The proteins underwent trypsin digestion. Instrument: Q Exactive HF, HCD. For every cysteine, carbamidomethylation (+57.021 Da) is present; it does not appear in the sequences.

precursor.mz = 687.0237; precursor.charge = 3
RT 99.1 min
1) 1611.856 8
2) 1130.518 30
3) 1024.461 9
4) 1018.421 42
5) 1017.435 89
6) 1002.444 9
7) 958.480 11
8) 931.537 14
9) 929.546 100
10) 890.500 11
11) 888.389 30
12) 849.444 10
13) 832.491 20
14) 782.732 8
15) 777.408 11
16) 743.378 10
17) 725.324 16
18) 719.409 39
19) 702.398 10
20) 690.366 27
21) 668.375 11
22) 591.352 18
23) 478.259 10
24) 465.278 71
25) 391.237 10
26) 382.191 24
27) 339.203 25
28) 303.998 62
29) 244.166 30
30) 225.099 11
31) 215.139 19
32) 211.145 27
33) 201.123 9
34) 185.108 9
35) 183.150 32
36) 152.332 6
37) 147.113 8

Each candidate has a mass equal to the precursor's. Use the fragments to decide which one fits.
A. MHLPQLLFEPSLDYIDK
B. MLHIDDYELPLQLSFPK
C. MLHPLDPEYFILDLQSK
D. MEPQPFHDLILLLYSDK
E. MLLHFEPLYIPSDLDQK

Final answer: B, MLHIDDYELPLQLSFPK.

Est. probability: 99%
Matched peaks:
y8 929.546
b8 1017.435
y8^2 465.278
y6 719.409
int(LP-CO) 183.150
y2 244.166
b9 1130.518
b7 888.389
int(LP) 211.145
int(PLQ) 339.203
b3 382.191
y7 832.491
y5 591.352
b6 725.324
y4 478.259
y3 391.237
int(LS) 201.123
y1 147.113